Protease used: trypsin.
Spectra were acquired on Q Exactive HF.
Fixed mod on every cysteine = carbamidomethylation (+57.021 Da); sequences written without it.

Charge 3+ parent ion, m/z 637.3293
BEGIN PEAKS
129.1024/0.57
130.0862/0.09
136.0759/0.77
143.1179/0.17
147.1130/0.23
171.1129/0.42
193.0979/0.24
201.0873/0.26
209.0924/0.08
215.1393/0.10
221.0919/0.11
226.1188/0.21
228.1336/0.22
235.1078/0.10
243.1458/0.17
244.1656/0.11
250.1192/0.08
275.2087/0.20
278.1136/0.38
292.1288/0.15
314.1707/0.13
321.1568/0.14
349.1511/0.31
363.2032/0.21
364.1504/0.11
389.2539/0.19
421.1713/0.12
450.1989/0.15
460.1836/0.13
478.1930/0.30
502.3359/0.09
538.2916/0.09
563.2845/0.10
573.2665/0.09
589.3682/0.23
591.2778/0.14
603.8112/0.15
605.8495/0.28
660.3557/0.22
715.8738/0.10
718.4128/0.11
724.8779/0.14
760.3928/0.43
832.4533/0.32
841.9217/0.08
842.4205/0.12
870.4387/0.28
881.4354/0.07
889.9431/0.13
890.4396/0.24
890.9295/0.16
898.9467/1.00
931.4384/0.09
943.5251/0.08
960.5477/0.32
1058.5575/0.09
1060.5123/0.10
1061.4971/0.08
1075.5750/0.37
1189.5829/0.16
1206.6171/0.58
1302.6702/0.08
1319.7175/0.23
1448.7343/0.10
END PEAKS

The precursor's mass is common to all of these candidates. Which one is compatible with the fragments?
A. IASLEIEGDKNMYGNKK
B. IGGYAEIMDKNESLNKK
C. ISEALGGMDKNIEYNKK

Best fit: B
Matched b and y ions: 4 for A, 22 for B and 4 for C.

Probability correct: 99%
Fragment annotation: 129.1024: y1-H2O | 130.0862: y1-NH3 | 136.0759: imm Y | 143.1179: a2 | 147.1130: y1 | 171.1129: b2 | 193.0979: int(GY-CO) | 201.0873: int(AE) | 221.0919: int(GY) | 228.1336: b3 | 235.1078: int(YA) | 243.1458: int(KN) | 275.2087: y2 | 278.1136: int(GGY) | 292.1288: int(GYA) | 314.1707: int(AEI) | 349.1511: int(GGYA) | 364.1504: int(YAE) | 389.2539: y3 | 421.1713: int(GYAE) | 502.3359: y4 | 538.2916: y9^2 | 563.2845: a6 | 573.2665: b6-H2O | 589.3682: y5 | 591.2778: b6 | 603.8112: y10^2 | 660.3557: y11^2 | 715.8738: y12-H2O^2 | 718.4128: y6 | 724.8779: y12^2 | 760.3928: y13^2 | 832.4533: y7 | 841.9217: y14^2 | 842.4205: y14^2 isotope | 870.4387: y15^2 | 889.9431: y16-H2O^2 | 890.4396: y16-NH3^2 | 898.9467: y16^2 | 943.5251: y8-NH3 | 960.5477: y8 | 1058.5575: y9-NH3 | 1060.5123: b10-H2O | 1061.4971: b10-NH3 | 1075.5750: y9 | 1189.5829: y10-NH3 | 1206.6171: y10 | 1302.6702: y11-NH3 | 1448.7343: y12